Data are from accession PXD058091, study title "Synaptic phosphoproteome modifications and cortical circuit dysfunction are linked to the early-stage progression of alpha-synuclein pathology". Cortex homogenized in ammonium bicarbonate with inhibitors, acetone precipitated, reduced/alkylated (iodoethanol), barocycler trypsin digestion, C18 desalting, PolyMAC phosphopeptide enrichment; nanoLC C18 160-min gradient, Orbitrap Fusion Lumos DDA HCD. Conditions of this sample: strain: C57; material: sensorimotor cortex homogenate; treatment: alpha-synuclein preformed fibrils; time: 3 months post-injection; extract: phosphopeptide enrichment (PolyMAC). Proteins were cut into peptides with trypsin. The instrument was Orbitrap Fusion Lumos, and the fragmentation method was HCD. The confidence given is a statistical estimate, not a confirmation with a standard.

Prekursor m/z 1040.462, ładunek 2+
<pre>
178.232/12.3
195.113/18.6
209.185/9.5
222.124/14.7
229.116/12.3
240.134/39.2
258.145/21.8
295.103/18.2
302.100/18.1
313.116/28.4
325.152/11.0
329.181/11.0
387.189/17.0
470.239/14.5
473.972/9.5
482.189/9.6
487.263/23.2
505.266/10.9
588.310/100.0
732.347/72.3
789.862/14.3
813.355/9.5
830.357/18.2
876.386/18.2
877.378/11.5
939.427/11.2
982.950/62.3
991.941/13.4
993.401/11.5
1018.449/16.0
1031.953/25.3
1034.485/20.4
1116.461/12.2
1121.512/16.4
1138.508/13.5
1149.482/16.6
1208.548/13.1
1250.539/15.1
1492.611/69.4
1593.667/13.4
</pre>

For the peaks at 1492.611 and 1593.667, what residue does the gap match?
Peak-to-peak difference 101.056; matches threonine (T), residue mass 101.048.

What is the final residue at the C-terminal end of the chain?
Arginine, symbol R.

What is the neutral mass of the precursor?
Neutral mass: 2078.909 Da; formula: (m/z − 1.00728) × 2.

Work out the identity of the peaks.
| m/z | ion |
|---|---|
| 487.263 | y4 |
| 588.310 | y5 |
| 1034.485 | y9 |
| 1121.512 | y10 |
| 732.347 | y13++ |
| 789.862 | y14++ |
| 939.427 | y17++ |
| 982.950 | y18++ |
| 830.357 | b8 |
| 1492.611 | b14 |
| 1593.667 | b15 |
| 470.239 | y4-NH3 |
| 1031.953 | p-NH3++ |
| 240.134 | internal SGL-H2O |
| 258.145 | internal SGL |
| 302.100 | internal EDG |
| 387.189 | internal SGLE |

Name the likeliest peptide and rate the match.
{"DSGLEDGRESPSFDTPSQR": "99%"}

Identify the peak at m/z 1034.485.
That's y9 at m/z 1034.485, in other words the last 9 residues (PSFDTPSQR), charge 1+.

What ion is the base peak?
The peak at m/z 588.310 is the ion y5, which here means the last 5 residues (TPSQR), charge 1+.